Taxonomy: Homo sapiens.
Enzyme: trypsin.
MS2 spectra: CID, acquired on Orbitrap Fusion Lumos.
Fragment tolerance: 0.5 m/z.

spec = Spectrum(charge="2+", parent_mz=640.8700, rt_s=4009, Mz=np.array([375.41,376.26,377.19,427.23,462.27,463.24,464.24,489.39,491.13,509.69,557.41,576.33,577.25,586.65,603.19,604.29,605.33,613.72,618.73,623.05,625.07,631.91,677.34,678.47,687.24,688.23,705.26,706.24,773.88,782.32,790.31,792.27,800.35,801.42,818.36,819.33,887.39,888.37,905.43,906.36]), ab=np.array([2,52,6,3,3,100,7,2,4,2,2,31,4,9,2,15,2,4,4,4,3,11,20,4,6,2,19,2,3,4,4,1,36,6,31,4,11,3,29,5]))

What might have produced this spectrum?
DFIDLTLSK[TMT6plex] (firm, 99%)

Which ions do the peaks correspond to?
ion	m/z
y1	376.26
y2	463.24
y3	576.33
y4	677.34
b4	491.13
b5	604.29
b6	705.26
b7	818.36
b6-H2O	687.24
b7-H2O	800.35
b8-H2O	887.39
b8 or y6	905.43
prec-H2O^2	631.91
y1 13C	377.19
y2 13C	464.24
y3 13C	577.25
b5 13C	605.33
y4 13C	678.47
b6 13C	706.24
b7-H2O 13C	801.42
b7 13C	819.33
b8-H2O 13C	888.37

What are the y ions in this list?
y1, y2, y3 and y4.

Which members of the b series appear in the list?
b4, b5, b6 and b7.

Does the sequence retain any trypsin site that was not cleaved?
No missed cleavages.